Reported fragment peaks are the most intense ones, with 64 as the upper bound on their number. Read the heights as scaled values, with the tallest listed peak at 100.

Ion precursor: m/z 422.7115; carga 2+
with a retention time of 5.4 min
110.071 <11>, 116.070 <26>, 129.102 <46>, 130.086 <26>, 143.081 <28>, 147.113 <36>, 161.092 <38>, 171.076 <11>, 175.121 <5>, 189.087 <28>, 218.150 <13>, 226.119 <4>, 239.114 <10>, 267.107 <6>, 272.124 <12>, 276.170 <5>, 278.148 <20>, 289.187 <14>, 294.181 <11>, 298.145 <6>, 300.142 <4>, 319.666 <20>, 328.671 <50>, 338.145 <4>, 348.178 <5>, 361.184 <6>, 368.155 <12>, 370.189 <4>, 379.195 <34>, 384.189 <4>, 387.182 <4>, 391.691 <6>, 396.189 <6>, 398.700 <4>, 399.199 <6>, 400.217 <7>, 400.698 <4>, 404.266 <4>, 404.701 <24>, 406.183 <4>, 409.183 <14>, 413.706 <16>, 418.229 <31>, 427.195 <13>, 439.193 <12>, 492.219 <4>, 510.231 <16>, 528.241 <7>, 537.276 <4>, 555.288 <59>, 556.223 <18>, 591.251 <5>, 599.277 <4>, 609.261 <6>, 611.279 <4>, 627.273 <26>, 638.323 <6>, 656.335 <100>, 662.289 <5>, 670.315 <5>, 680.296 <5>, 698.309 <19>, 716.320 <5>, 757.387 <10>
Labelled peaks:
110.071	Imm-H
129.102	y1-H2O
130.086	y1-NH3
143.081	internal-AA
147.113	y1
161.092	a2
171.076	b2-H2O
189.087	b2
218.150	y2
239.114	internal-TH
267.107	internal-HE
272.124	b3-H2O
278.148	y5 2+
289.187	y3
319.666	y6-H2O 2+
328.671	y6 2+
338.145	internal-HEA
368.155	internal-THE
370.189	y7-H2O 2+
379.195	y7 2+
399.199	a4
400.217	y4-H2O
409.183	b4-H2O
413.706	precursor-H2O 2+
418.229	y4
427.195	b4
439.193	internal-THEA
537.276	y5-H2O
555.288	y5
599.277	a6
609.261	b6-H2O
627.273	b6
638.323	y6-H2O
656.335	y6
670.315	a7
680.296	b7-H2O
698.309	b7
757.387	y7
Assignment: STTHEAAK
Probability correct: 99%
Modifications: none
Chemical formula: C34H57N11O14
Error: -0.2 ppm
Share of listed intensity explained: 80%
Cleavages seen: 7 of 7
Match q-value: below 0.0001
Precursor neutral mass: 843.408 Da
Order taken from the database: none

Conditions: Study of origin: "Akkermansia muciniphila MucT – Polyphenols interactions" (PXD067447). The sample was sourced from Akkermansia muciniphila ATCC BAA-835. Sample conditions: strain: MucT (ATCC BAA-835); material: cells; medium: basal medium; treatment: vehicle control; time: 21 h. The peptides result from digestion with trypsin. Instrument: Orbitrap Exploris 480 (fragmentation by HCD).